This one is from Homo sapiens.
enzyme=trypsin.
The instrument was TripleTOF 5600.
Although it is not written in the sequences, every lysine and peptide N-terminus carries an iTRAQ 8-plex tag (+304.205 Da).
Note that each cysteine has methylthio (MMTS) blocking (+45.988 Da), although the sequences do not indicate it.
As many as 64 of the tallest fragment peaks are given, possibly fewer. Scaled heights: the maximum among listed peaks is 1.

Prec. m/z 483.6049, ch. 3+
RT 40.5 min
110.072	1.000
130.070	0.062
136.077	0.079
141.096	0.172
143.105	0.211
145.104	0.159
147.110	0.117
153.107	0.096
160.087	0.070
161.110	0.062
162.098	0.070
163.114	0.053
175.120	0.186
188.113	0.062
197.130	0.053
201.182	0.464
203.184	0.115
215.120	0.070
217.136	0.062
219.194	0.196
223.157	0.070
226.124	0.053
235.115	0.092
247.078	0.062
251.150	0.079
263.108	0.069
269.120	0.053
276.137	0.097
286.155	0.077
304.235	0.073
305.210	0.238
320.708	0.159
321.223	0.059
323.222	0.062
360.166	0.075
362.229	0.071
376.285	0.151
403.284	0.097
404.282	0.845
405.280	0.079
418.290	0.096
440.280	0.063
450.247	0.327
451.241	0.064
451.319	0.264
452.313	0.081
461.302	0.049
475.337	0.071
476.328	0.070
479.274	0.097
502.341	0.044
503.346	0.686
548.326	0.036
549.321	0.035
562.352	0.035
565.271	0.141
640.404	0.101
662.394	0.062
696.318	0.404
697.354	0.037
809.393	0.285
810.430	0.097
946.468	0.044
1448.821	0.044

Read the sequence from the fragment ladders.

The uncharged mass of the precursor at m/z 483.6049 (3+) is 1447.793 Da.

y series, read from the C-terminus, beginning at water plus a proton (19.018):
y1 175.120: +156.102 = R
y3 450.247: +275.127 = perhaps F + Q (order unknown)
y4 565.271: +115.024 = D
y5 696.318: +131.047 = M
y6 809.393: +113.075 = L/I
y7 946.468: +137.075 = H
Going from the last y ion to the whole peptide (MH+): 502.33 = maybe V + V, after taking off the terminal +304.21

b series, read from the N-terminus, beginning at a proton (1.007):
b1 404.282: +403.275 = V with the terminal +304.21
b2 503.346: +99.064 = V
b3 640.404: +137.058 = H

The steps fix VVHLMD(275.127 Da)R, where a mass stands for residues that they leave open. Each L may be isoleucine.

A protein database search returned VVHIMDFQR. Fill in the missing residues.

Gap 275.127 -> FQ (275.127)
Total: 1447.791 Da calculated, 1447.793 Da from the precursor.

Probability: 99%
Identified fragments: 110.07 is imm(H) | 175.12 is y1 | 223.16 is int(HI-CO) | 251.15 is int(HI) | 276.14 is int(FQ) | 286.16 is y2-NH3 | 305.21 is tag ion | 320.71 is b3^2 | 376.29 is a1 | 404.28 is b1 | 450.25 is y3 | 503.35 is b2 | 565.27 is y4 | 640.40 is b3 | 696.32 is y5 | 809.39 is y6 | 946.47 is y7